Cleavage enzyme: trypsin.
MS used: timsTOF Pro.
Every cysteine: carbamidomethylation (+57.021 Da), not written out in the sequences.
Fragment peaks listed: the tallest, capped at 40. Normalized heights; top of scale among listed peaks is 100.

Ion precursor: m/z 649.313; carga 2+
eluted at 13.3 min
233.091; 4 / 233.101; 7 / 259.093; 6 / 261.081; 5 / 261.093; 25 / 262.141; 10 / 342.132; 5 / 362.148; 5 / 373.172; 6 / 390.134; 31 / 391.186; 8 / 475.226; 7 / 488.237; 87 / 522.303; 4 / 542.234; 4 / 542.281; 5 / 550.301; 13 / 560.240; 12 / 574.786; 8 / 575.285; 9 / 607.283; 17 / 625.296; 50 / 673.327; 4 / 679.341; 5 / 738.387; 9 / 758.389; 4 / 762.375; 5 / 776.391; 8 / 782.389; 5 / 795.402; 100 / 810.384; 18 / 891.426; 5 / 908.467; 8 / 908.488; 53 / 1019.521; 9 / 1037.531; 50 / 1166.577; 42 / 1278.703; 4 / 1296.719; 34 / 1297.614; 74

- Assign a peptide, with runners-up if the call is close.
  MQ(+0.98)EIGIHPEDK
Chance of being right: 99%

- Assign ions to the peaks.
  259.093 Q(+0.98)E internal; 261.093 b2; 262.141 y2; 342.132 PED internal; 373.172 y3-H2O; 390.134 b3; 391.186 y3; 488.237 y4; 542.234 b5-H2O; 560.240 b5; 574.786 y10-H2O++; 575.285 y10-H2O++ isotope; 607.283 y5-H2O; 625.296 y5; 673.327 b6; 738.387 y6; 782.389 a7; 795.402 y7; 810.384 b7; 908.488 y8; 1019.521 y9-H2O; 1037.531 y9; 1166.577 y10; 1297.614 prec

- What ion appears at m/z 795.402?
  It is y7 at m/z 795.402: the last 7 residues (GIHPEDK), charge 1+.